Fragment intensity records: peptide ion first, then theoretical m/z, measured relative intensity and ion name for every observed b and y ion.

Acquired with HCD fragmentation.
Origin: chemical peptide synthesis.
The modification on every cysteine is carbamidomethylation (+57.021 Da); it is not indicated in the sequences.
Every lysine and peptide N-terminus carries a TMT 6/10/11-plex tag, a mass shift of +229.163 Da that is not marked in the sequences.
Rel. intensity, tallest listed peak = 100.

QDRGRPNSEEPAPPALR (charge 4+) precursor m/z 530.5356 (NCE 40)
(175.119 42) = y1
(228.650 10) = y4(2+)
(277.176 36) = y5(2+)
(288.203 4) = y2
(315.182 3) = b3(2+)
(351.863 2) = b7(3+)
(358.229 3) = b1
(359.240 8) = y3
(380.874 2) = b8(3+)
(421.743 3) = b5(2+)
(423.888 25) = b9(3+)
(456.293 100) = y4
(466.902 51) = b10(3+)
(470.270 2) = b6(2+)
(473.256 21) = b2
(490.264 3) = y9(2+)
(499.253 88) = b11(3+)
(522.932 23) = b12(3+)
(527.291 3) = b7(2+)
(533.780 2) = y10(2+)
(549.629 2) = y15(3+)
(553.346 95) = y5
(570.807 4) = b8(2+)
(611.313 2) = b15(3+)
(624.383 17) = y6
(629.357 2) = b3
(635.328 23) = b9(2+)
(699.850 45) = b10(2+)
(717.378 2) = y13(2+)
(721.436 30) = y7
(745.889 2) = y14(2+)
(748.376 14) = b11(2+)
(783.895 25) = b12(2+)
(842.479 2) = b5
(850.478 3) = y8
(881.453 2) = y16(2+)
(1066.553 2) = y10

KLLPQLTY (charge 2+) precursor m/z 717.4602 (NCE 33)
(182.081 4) = y1
(283.129 13) = y2
(396.213 3) = y3
(455.828 4) = b4(2+)
(519.857 100) = b5(2+)
(576.399 83) = b6(2+)
(587.428 9) = b1
(621.324 19) = y5
(626.923 68) = b7(2+)
(700.512 12) = b2
(734.408 2) = y6
(813.596 43) = b3
(1038.708 9) = b5
(1151.792 5) = b6

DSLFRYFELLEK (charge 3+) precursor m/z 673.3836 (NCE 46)
(345.197 49) = b1
(376.276 70) = y1
(424.745 20) = b5(2+)
(432.229 60) = b2
(504.302 7) = y6(2+)
(505.318 57) = y2
(545.313 100) = b3
(579.811 6) = b7(2+)
(618.402 43) = y3
(644.332 29) = b8(2+)
(692.382 40) = b4
(700.874 11) = b9(2+)
(731.486 24) = y4
(737.419 1) = y9(2+)
(757.416 4) = b10(2+)
(821.938 3) = b11(2+)
(837.477 7) = y11(2+)
(848.483 4) = b5
(860.529 12) = y5
(1007.597 9) = y6
(1011.546 2) = b6
(1158.615 1) = b7
(1170.661 8) = y7
(1287.657 10) = b8
(1400.741 3) = b9
(1642.868 2) = b11

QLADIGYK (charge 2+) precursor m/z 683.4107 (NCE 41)
(358.229 100) = b1
(376.276 33) = y1
(471.313 30) = b2
(539.339 11) = y2
(542.350 15) = b3
(596.361 34) = y3
(657.377 76) = b4
(709.445 30) = y4
(770.461 9) = b5
(824.472 11) = y5
(827.482 10) = b6
(895.509 12) = y6
(990.546 3) = b7
(1008.593 15) = y7

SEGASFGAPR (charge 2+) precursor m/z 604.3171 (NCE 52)
(175.119 79) = y1
(272.172 58) = y2
(317.202 40) = b1
(343.209 8) = y3
(400.230 21) = y4
(446.245 42) = b2
(503.266 69) = b3
(547.299 17) = y5
(574.303 79) = b4
(634.331 15) = y6
(661.335 100) = b5
(705.368 2) = y7
(762.389 21) = y8
(808.404 15) = b6
(865.425 19) = b7

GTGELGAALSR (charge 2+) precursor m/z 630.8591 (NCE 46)
(175.119 76) = y1
(262.151 16) = y2
(287.192 18) = b1
(375.235 9) = y3
(388.239 11) = b2
(445.261 15) = b3
(446.272 9) = y4
(517.309 5) = y5
(574.303 100) = b4
(687.387 39) = b5
(744.409 90) = b6
(815.446 51) = b7
(816.457 16) = y8
(873.479 6) = y9
(886.483 19) = b8
(974.527 4) = y10
(999.567 2) = b9

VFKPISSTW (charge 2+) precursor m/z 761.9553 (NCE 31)
(205.097 13) = y1
(306.145 17) = y2
(329.239 57) = b1
(393.177 1) = y3
(465.812 7) = b4(2+)
(476.307 20) = b2
(480.209 3) = y4
(522.354 77) = b5(2+)
(565.871 69) = b6(2+)
(609.387 75) = b7(2+)
(659.910 100) = b8(2+)
(690.346 21) = y6
(833.565 22) = b3
(930.618 1) = b4
(1043.702 6) = b5
(1047.604 10) = y7
(1130.734 3) = b6
(1194.672 27) = y8
(1217.766 4) = b7
(1318.813 2) = b8

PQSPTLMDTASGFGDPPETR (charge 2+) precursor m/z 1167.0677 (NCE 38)
(175.119 6) = y1
(276.167 15) = y2
(405.209 1) = y3
(455.282 10) = b2
(502.262 2) = y4
(542.314 10) = b3
(599.315 100) = y5
(740.414 3) = b5
(853.498 3) = b6
(984.539 2) = b7
(1099.566 4) = b8
(1734.821 1) = b15

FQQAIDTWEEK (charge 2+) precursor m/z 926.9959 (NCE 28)
(376.276 63) = y1
(377.239 48) = b1
(505.318 68) = y2
(633.356 41) = b3
(634.361 35) = y3
(704.393 41) = b4
(817.477 42) = b5
(820.440 20) = y4
(921.488 100) = y5
(932.504 98) = b6
(1033.552 15) = b7
(1036.515 44) = y6
(1149.599 20) = y7
(1219.631 8) = b8
(1220.636 28) = y8
(1348.673 31) = b9
(1476.753 11) = y10
(1477.716 19) = b10

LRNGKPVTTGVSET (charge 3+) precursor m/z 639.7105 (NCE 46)
(120.066 100) = y1
(249.108 3) = y2
(250.181 10) = b2(2+)
(307.203 5) = b3(2+)
(336.140 3) = y3
(343.254 19) = b1
(499.355 20) = b2
(514.342 52) = b5(2+)
(562.869 24) = b6(2+)
(612.403 47) = b7(2+)
(613.398 14) = b3
(662.927 39) = b8(2+)
(670.420 33) = b4
(713.451 34) = b9(2+)
(741.961 78) = b10(2+)
(791.496 5) = b11(2+)
(1027.678 5) = b5

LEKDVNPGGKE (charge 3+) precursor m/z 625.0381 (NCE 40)
(148.060 3) = y1
(343.254 12) = b1
(358.711 10) = y5(2+)
(415.281 4) = b3(2+)
(472.297 17) = b2
(472.794 100) = b4(2+)
(505.318 4) = y2
(522.329 13) = b5(2+)
(562.340 10) = y3
(579.350 48) = b6(2+)
(619.361 42) = y4
(627.877 3) = b7(2+)
(656.387 3) = b8(2+)
(684.898 3) = b9(2+)
(701.409 6) = y9(2+)
(716.414 68) = y5
(765.930 4) = y10(2+)
(830.457 13) = y6
(929.525 10) = y7
(944.582 10) = b4
(1043.650 3) = b5
(1044.552 3) = y8
(1157.693 10) = b6

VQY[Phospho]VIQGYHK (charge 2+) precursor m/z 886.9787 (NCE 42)
(329.239 81) = b1
(376.276 100) = y1
(457.297 77) = b2
(513.335 65) = y2
(676.398 15) = y3
(699.344 3) = b9(2+)
(700.327 48) = b3
(733.419 33) = y4
(799.395 38) = b4
(861.478 10) = y5
(912.479 17) = b5
(974.562 11) = y6
(1040.538 9) = b6
(1073.630 5) = y7
(1097.559 8) = b7
(1260.623 2) = b8
(1397.682 2) = b9
(1444.719 1) = y9

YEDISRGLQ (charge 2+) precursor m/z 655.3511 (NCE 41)
(147.076 27) = y1
(260.160 4) = y2
(393.234 14) = b1
(473.283 4) = y4
(497.264 8) = b6(2+)
(522.276 15) = b2
(525.775 5) = b7(2+)
(560.315 7) = y5
(582.317 5) = b8(2+)
(637.303 100) = b3
(673.399 52) = y6
(750.387 24) = b4
(788.426 12) = y7
(837.419 14) = b5
(917.469 10) = y8